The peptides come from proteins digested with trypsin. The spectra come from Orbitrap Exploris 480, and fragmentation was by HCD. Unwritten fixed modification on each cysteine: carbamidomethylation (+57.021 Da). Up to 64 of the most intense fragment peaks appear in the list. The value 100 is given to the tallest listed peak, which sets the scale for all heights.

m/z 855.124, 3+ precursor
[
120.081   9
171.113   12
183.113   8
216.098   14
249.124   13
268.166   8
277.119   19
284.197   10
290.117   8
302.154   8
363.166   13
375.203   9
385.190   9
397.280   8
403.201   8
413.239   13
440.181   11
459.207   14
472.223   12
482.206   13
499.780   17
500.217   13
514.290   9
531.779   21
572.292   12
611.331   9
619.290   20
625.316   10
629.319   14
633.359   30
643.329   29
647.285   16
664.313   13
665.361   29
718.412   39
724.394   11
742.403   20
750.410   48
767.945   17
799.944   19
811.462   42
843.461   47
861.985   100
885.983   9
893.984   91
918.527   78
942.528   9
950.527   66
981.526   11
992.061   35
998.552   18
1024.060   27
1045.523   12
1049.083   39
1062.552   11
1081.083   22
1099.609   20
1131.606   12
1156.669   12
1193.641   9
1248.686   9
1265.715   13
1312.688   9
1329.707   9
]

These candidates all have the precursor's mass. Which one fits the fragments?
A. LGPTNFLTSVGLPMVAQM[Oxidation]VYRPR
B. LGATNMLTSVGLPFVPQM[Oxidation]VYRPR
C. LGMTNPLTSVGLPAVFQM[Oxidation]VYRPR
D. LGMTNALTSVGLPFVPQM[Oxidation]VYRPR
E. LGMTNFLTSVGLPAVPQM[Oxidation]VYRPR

Answer: E
Matched b and y ions by option: 2 for A, 4 for B, 6 for C, 9 for D and 16 for E.

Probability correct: 0.99
Explained peaks:
861.985  y_16-CH4SO++
893.984  y_16++
918.527  y_17-CH4SO++
950.527  y_17++
750.410  y_13++
843.461  y_15++
811.462  y_15-CH4SO++
718.412  y_13-CH4SO++
1049.083  y_19-CH4SO++
992.061  y_18-CH4SO++
633.359  y_11-CH4SO++
665.361  y_11++
1024.060  y_18++
1081.083  y_19++
531.779  y_8++
1099.609  y_20-CH4SO++
799.944  y_14++
998.552  y_8-CH4SO
499.780  y_8-CH4SO++
767.945  y_14-CH4SO++
647.285  b_6-NH3
363.166  int(TNF)
500.217  b_5-NH3
1265.715  y_11-CH4SO
664.313  b_6
171.113  b_2
1131.606  y_20++
1045.523  y_8-NH3
472.223  int(VPQM[Oxidation])
1062.552  y_8
385.190  b_4-H2O
1329.707  y_11
120.081  imm(F)
375.203  a_4
1312.688  y_11-NH3
268.166  int(GLP)
290.117  int(GMT)
403.201  b_4
302.154  b_3